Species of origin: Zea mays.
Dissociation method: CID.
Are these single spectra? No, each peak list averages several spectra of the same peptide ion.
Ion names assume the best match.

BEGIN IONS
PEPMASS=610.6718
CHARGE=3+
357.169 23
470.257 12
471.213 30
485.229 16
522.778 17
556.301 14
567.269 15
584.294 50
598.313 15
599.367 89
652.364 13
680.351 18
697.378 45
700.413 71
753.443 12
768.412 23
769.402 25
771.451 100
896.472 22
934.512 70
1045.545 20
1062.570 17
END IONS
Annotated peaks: 599.37: y(5)+; 700.41: y(6)+; 771.45: y(7)+; 934.51: y(8)+; 1062.57: y(9)+; 471.21: b(4)+; 584.29: b(5)+; 697.38: b(6)+; 768.41: b(7)+; 896.47: b(8)+; 753.44: y(7)-H2O+; 1045.55: y(9)-NH3+; 522.78: y(9)-H2O++; 567.27: b(5)-NH3+; 680.35: b(6)-NH3+; 556.30: a(5)+; 357.17: int(NEL); 470.26: int(NELL); 485.23: int(QNEL)
Ranking:
  VQNELLAQYATPLLEK	99%
PTMs: none; Elemental formula: C83H136N20O26; Calculated mass: 1828.9935 Da; Bonds covered: 8 of 15; Stretches of unproven order: V1-E4, P12-K16